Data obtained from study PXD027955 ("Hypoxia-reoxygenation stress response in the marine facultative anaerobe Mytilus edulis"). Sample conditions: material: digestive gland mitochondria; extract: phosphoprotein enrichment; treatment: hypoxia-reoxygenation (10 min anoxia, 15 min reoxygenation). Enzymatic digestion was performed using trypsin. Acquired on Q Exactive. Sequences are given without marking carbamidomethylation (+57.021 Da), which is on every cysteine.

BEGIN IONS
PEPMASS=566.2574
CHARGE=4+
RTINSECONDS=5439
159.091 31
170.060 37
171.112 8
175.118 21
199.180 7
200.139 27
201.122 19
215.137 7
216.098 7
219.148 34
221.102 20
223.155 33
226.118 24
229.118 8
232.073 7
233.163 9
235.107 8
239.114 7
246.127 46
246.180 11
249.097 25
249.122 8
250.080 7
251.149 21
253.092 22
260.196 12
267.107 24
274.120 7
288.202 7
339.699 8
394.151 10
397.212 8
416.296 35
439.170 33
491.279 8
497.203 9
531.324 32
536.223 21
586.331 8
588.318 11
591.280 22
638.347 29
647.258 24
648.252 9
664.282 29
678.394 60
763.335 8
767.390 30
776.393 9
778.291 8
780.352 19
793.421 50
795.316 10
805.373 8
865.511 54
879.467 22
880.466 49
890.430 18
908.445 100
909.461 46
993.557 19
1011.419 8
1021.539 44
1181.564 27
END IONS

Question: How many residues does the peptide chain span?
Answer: Peptide length = 18 residues.

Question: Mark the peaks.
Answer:
260.196 → y2
416.296 → y3
531.324 → y4
678.394 → y5
339.699 → y5^2
793.421 → y6
397.212 → y6^2
908.445 → y7
1021.539 → y8
1181.564 → y9
591.280 → y9^2
439.170 → b3
536.223 → b4
664.282 → b5
795.316 → b6
200.139 → y3-17^2
776.393 → y6-17
890.430 → y7-18
647.258 → b5-17
778.291 → b6-17
497.203 → b8-17^2
274.120 → a2
201.122 → internal-LD-28
216.098 → internal-NT
226.118 → internal-PQ
229.118 → internal-LD
232.073 → internal-AC
253.092 → internal-DH
159.091 → W immonium

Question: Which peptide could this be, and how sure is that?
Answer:
  WDHPQMNTACLDDFDRIK (0.99)

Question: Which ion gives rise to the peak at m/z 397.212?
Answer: You are looking at y6^2 at m/z 397.212, which corresponds to the last 6 residues (DFDRIK), charge 2+.

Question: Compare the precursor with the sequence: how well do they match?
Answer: The theoretical m/z is 566.2571, which gives an error of +0.5 ppm.

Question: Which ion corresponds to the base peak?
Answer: The signal at m/z 908.445 is annotated y7: the last 7 residues (DDFDRIK), charge 1+.